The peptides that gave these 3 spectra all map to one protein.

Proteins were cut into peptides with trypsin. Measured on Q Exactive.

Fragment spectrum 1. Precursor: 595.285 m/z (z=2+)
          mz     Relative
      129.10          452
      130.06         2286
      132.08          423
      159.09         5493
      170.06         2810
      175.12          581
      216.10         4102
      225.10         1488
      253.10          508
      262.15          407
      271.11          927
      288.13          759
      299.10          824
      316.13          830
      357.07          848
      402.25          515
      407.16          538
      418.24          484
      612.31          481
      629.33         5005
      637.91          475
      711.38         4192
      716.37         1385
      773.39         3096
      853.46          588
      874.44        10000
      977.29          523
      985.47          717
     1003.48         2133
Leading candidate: WETGSPNGVSR
Estimated probability: 0.99
Matched peaks:
159.09  immonium W
175.12  y1+
262.15  y2+
288.13  a2+
316.13  b2+
418.24  y4+
612.31  y6-NH3+
629.33  y6+
716.37  y7+
773.39  y8+
874.44  y9+
985.47  y10-H2O+
1003.48  y10+

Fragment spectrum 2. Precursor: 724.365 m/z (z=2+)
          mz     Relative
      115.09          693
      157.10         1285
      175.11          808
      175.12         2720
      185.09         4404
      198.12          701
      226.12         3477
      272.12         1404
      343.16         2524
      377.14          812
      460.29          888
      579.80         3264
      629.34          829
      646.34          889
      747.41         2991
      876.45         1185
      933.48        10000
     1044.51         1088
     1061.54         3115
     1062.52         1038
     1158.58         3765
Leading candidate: TTSPQGETWTAIR
Estimated probability: 0.99
Matched peaks:
175.11  a2+
175.12  y1+
185.09  b2-H2O+
198.12  int PQ-CO
226.12  int PQ
272.12  b3-H2O+
460.29  y4+
579.80  y10++
629.34  y5-NH3+
747.41  y6+
876.45  y7+
933.48  y8+
1044.51  y9-NH3+
1061.54  y9+
1158.58  y10+

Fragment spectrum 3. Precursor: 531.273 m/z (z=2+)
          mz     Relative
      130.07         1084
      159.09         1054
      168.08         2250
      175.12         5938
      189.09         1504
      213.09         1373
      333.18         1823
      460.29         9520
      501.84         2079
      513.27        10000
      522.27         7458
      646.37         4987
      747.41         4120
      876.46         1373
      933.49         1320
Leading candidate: QGETWTAIR
Estimated probability: 0.99
Matched peaks:
159.09  immonium W
168.08  b2-H2O+
175.12  y1+
460.29  y4+
522.27  prec-H2O++
646.37  y5+
747.41  y6+
876.46  y7+
933.49  y8+

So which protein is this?
Laccase abr2 (abr2, E9RBR0, Aspergillus fumigatus).

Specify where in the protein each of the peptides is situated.
WETGSPNGVSR (28-38), TTSPQGETWTAIR (530-542), QGETWTAIR (534-542).

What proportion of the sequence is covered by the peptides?
24 out of 587 residues (4%).